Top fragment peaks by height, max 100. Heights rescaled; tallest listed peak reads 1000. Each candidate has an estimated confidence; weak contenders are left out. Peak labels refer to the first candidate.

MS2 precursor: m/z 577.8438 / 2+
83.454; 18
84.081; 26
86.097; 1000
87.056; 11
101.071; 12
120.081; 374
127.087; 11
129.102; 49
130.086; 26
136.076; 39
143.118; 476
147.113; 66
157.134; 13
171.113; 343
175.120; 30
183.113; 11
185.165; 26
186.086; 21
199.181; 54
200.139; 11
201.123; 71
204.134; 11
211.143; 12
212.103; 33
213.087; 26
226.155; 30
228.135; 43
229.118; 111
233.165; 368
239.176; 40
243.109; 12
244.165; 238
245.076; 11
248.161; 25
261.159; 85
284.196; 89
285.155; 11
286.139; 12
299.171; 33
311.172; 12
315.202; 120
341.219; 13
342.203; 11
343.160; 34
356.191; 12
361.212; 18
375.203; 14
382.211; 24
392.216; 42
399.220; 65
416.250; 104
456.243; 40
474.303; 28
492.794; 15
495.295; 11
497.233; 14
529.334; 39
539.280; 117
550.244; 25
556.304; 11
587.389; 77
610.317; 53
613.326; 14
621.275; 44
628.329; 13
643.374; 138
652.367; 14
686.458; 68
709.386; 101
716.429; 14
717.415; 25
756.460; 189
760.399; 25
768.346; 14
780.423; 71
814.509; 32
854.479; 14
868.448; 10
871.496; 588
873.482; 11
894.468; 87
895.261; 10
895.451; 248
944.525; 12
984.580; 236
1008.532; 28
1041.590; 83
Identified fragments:
m/z 84.081: imm(K-NH3)
m/z 86.097: imm(L/I)
m/z 87.056: imm(N)
m/z 129.102: y1-H2O+
m/z 130.086: y1-NH3+
m/z 143.118: a2+
m/z 147.113: y1+
m/z 171.113: b2+
m/z 200.139: internal LN-CO
m/z 201.123: internal ID-CO
m/z 226.155: y2-H2O+
m/z 228.135: internal LN
m/z 229.118: internal ID
m/z 244.165: y2+
m/z 284.196: b3+
m/z 315.202: y3+
m/z 341.219: internal LNI
m/z 342.203: internal LID
m/z 343.160: internal DLN
m/z 399.220: b4+
m/z 416.250: y4+
m/z 456.243: internal IDLN
m/z 492.794: y9++
m/z 529.334: y5+
m/z 643.374: y6+
m/z 756.460: y7+
m/z 984.580: y9+
Putative peptide: GLIDLNITAPK
ID confidence: 0.99
Other candidates: -
Modified residues: none | Calculated mass: 1153.6707 Da | Mass error: +2.1 ppm | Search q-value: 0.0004 | Order taken from the database: G1-L2

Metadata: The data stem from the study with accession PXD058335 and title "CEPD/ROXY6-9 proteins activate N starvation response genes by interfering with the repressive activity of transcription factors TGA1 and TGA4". The biological material was derived from Arabidopsis thaliana. Recorded for this sample: strain: Col-0; material: root; treatment: biotin 150 µM, 1 h; extract: streptavidin pull-down of biotinylated proteins. Proteins were digested with trypsin. Acquisition was done on Q Exactive HF. Charge deconvolution was applied to those fragments whose charge was readable.